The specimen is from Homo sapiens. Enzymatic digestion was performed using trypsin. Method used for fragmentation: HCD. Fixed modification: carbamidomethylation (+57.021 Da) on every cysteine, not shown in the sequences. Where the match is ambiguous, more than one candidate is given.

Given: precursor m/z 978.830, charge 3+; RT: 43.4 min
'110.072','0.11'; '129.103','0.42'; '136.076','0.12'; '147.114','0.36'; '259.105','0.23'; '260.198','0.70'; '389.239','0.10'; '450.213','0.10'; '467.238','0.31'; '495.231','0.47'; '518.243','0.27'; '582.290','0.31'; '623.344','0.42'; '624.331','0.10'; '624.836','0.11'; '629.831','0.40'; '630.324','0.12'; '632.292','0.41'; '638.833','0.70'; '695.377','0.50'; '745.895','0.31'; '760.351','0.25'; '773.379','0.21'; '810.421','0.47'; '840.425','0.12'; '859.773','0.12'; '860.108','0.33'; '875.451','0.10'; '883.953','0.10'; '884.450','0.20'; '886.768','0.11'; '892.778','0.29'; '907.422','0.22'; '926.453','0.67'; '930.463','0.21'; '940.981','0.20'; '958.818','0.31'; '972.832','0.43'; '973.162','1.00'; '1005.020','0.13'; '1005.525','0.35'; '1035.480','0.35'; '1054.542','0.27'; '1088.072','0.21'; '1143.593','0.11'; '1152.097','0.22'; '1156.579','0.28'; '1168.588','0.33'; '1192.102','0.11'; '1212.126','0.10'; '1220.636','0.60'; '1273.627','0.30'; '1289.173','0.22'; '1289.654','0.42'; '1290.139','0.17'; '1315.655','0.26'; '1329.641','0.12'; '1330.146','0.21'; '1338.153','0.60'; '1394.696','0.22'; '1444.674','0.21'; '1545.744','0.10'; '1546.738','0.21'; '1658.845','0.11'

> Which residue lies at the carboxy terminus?
Lysine (K).

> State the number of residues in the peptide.
Number of residues: 25.

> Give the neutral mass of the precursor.
The value is 2933.468 Da, the product of (m/z − 1.00728) and 3.

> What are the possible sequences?
SGNVHHQFQKLLTEFNKSTDAYELK
How sure: very high

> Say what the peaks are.
110.072 = imm H, 129.103 = y1-H2O, 136.076 = imm Y, 147.114 = y1, 259.105 = b3, 260.198 = y2, 389.239 = y3, 467.238 = a5, 495.231 = b5, 518.243 = b9(2+), 582.290 = b10(2+), 623.344 = y5, 629.831 = b11-H2O(2+), 630.324 = b11-NH3(2+), 632.292 = b6, 638.833 = b11(2+), 695.377 = b12(2+), 745.895 = b13(2+), 760.351 = b7, 773.379 = y13(2+), 810.421 = b14(2+), 875.451 = b15-NH3(2+), 883.953 = b15(2+), 884.450 = b15(2+) M+1, 907.422 = b8, 926.453 = y8, 940.981 = b16(2+), 972.832 = p-H2O(3+), 973.162 = p-NH3(3+), 1005.020 = b17(2+), 1005.525 = y17-H2O(2+), 1035.480 = b9, 1054.542 = y9, 1088.072 = y18(2+), 1143.593 = y19-NH3(2+), 1152.097 = y19(2+), 1156.579 = b20(2+), 1168.588 = y10, 1192.102 = b21(2+), 1212.126 = y20-NH3(2+), 1220.636 = y20(2+), 1273.627 = b22(2+), 1289.173 = y21(2+), 1315.655 = y11, 1329.641 = b23-NH3(2+), 1330.146 = b23-NH3(2+) M+1, 1338.153 = b23(2+), 1394.696 = b24(2+), 1545.744 = y13, 1658.845 = y14

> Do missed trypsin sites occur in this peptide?
Yes: after K10 and K17 (2 in all).

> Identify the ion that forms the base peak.
At m/z 973.162 the ion is p-NH3(3+), which denotes the whole peptide after loss of ammonia.